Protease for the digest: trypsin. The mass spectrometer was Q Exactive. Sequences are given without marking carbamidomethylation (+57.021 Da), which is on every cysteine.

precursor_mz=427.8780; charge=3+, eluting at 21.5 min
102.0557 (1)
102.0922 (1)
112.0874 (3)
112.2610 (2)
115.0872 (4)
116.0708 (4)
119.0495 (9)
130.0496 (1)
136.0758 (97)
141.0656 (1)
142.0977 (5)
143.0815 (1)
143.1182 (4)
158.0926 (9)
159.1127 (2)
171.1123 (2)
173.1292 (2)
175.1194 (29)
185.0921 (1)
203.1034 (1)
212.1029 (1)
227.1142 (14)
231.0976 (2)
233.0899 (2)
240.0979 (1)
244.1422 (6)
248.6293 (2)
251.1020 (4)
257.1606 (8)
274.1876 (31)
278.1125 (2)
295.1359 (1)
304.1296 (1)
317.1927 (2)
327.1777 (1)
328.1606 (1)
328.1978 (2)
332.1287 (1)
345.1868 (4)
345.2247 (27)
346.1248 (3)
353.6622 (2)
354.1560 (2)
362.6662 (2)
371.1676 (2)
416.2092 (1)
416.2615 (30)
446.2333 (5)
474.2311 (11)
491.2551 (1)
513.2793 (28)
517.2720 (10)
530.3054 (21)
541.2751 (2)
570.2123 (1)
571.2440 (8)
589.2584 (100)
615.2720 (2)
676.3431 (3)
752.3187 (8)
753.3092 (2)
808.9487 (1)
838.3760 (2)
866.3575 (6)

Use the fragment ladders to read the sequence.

For the precursor at m/z 427.8780 in charge state 3+, the neutral mass is 1280.612 Da.

y ladder as read from the C-terminus, with water plus a proton (19.018) as the base:
y1 175.1194: +156.1016 = R
y2 274.1876: +99.0682 = V
y3 345.2247: +71.0371 = A
y4 416.2615: +71.0368 = A
y5 530.3054: +114.0439 = N
Going from the last y ion to the whole peptide (MH+): 751.31 = an unassigned stretch

b ladder as read from the N-terminus, with a proton (1.007) as the base:
b2 244.1422: +243.1349 = possibly D + K, or R + S (order not shown)
b3 345.1868: +101.0446 = T
b4 474.2311: +129.0443 = E
b5 589.2584: +115.0273 = D
b6 752.3187: +163.0603 = Y
b7 866.3575: +114.0388 = N

The steps fix {243.1349}TEDYNAAVR, where a mass stands for residues that they leave open.

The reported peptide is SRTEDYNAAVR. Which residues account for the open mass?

243.1349 Da is SR, whose residues add up to 243.133.
Total: 1280.611 Da calculated, 1280.612 Da from the precursor.

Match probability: 99%
Interpreted peaks: 175.12 (y1 +R), 274.19 (y2 +V), 345.22 (y3 +A), 416.26 (y4 +A), 530.31 (y5 +N), 244.14 (b2 +SR), 345.19 (b3 +T), 474.23 (b4 +E), 589.26 (b5 +D), 295.14 (b5++), 752.32 (b6 +Y), 866.36 (b7 +N), 158.09 (y1-NH3), 257.16 (y2-NH3), 328.20 (y3-NH3), 513.28 (y5-NH3), 676.34 (y6-NH3), 227.11 (b2-NH3), 327.18 (b3-H2O), 328.16 (b3-NH3), 571.24 (b5-H2O), 317.19 (a3), 446.23 (a4), 115.09 (int(AA-CO)), 143.08 (int(AA)), 143.12 (int(AV-CO)), 171.11 (int(AV)), 203.10 (int(TE-CO)), 231.10 (int(TE)), 278.11 (int(YN)), 346.12 (int(TED)), 102.06 (imm. E), 112.09 (imm. R-NH3), 136.08 (imm. Y)